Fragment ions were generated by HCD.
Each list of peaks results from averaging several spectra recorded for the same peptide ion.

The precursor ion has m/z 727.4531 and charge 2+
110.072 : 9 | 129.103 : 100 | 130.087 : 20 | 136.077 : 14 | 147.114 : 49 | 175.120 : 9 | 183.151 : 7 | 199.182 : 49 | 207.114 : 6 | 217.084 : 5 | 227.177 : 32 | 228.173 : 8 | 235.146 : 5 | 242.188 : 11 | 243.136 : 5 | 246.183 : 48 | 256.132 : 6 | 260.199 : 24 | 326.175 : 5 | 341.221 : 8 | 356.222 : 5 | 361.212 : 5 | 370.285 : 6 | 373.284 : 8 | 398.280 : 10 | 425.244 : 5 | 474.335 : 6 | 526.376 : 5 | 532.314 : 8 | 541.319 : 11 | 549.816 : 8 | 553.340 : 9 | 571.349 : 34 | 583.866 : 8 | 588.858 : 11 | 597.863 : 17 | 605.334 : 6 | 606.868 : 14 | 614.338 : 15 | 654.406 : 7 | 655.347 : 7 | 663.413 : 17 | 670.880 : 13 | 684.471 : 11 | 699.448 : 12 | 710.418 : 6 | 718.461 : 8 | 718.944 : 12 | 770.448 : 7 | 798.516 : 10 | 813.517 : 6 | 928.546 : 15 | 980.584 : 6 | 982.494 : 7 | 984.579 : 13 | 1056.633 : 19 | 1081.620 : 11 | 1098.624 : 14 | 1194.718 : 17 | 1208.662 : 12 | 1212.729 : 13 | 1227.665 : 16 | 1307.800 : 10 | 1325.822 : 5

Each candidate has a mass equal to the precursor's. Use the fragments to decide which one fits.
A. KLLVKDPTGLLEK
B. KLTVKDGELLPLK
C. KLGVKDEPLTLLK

C fits best. Tally of matched b and y ions: 8 for A, 12 for B and 22 for C.

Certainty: 99%
Fragment assignments:
ion	m/z
y1-H2O+	129.103
y1-NH3+	130.087
y1+	147.114
int. LL-CO	199.182
int. LL	227.177
int. VK	228.173
b2+	242.188
y2+	260.199
a4+	370.285
y3+	373.284
b4+	398.280
b8-H2O++	425.244
y4+	474.335
b5+	526.376
b10-H2O++	532.314
b10++	541.319
b11-H2O++	588.858
b11++	597.863
y11++	606.868
b12++	654.406
y12++	663.413
y6+	684.471
precursor-H2O++	718.461
precursor-NH3++	718.944
b7+	770.448
y7+	813.517
y8+	928.546
b9+	980.584
y9+	1056.633
b11+	1194.718
y11+	1212.729
b12+	1307.800
y12+	1325.822